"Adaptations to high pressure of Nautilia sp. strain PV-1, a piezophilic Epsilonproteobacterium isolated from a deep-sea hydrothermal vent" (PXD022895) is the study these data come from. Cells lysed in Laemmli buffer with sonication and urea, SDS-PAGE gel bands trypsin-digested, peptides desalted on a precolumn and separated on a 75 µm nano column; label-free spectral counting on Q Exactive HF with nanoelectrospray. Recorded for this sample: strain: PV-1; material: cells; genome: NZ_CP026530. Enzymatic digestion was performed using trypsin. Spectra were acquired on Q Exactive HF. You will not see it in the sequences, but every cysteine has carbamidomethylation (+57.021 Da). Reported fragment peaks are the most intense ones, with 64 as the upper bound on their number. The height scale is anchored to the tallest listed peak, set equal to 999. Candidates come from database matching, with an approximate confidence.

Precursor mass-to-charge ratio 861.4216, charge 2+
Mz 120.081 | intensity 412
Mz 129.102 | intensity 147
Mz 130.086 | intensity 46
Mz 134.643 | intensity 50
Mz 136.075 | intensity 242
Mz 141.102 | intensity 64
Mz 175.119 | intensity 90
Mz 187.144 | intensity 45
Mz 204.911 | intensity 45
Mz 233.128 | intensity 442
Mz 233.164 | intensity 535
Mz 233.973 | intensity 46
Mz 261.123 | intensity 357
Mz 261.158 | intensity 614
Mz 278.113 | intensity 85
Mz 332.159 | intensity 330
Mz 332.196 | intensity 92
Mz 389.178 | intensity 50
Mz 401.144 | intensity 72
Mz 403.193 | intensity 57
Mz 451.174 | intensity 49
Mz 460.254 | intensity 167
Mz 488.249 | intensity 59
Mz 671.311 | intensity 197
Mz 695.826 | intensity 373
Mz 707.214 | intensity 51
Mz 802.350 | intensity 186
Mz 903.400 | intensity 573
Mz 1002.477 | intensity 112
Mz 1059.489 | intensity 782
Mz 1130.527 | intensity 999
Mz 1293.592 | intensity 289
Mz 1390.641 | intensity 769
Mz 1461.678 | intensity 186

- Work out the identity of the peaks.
  175.119 = y1+ +R, 671.311 = y5+, 802.350 = y6+ +M, 903.400 = y7+ +T, 1002.477 = y8+ +V, 1059.489 = y9+ +G, 1130.527 = y10+ +A, 1293.592 = y11+ +Y, 1390.641 = y12+ +P, 695.826 = y12++, 1461.678 = y13+ +A, 261.158 = b2+ +FL, 332.196 = b3+ +A, 233.164 = a2+, 233.128 = int(PY-CO), 261.123 = int(PY), 332.159 = int(APY), 389.178 = int(PYAG), 403.193 = int(APYA), 488.249 = int(PYAGV), 120.081 = F immonium, 136.075 = Y immonium

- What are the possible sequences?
  1. FLAPYAGVTMGEYFR - 99%

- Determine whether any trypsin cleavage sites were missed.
  No site was missed.

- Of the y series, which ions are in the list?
  y1, y5, y6, y7, y8, y9, y10, y11, y12 and y13.